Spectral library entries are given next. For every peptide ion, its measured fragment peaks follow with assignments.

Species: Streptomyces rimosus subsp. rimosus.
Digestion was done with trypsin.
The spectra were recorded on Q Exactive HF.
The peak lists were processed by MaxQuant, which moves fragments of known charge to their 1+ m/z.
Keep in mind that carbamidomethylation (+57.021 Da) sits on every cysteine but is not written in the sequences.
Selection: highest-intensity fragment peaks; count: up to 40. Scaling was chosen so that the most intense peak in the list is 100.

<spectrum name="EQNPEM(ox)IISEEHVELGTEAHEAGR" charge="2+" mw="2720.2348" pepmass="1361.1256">
<masses>232.139 303.179 374.139 432.221 569.279 640.317 769.364 858.372 927.432 1040.515 1143.558 1169.558 1232.589 1268.631 1298.662 1320.131 1329.137 1346.670 1352.131 1390.760 1391.794 1405.686 1534.718 1552.700 1567.809 1663.782 1664.753 1750.808 1863.896 1976.942 2287.086 2350.104 2400.139 2528.238 2621.208 2639.226 2657.240 2685.231 2703.232 2722.255</masses>
<heights>6 14 11 7 11 18 9 10 33 26 20 44 6 29 6 31 46 23 27 10 10 35 30 7 56 10 8 43 45 8 25 47 10 12 11 60 100 15 73 57</heights>
<label>"y(2)" "y(3)" "internal-PEM(ox)" "y(4)" "y(5)" "y(6)" "y(7)" "b(7)" "y(9)" "y(10)" "" "y(11)" "y(22)++" "y(12)" "" "" "precursor-CH4SO++" "" "precursor-H2O++" "" "" "y(13)" "y(14)" "b(13)" "" "y(15)" "" "y(16)" "y(17)" "y(18)" "" "y(21)" "y(22)-CH4SO" "" "" "" "" "" "" ""</label>
</spectrum>
Assignment confidence: confident, 99%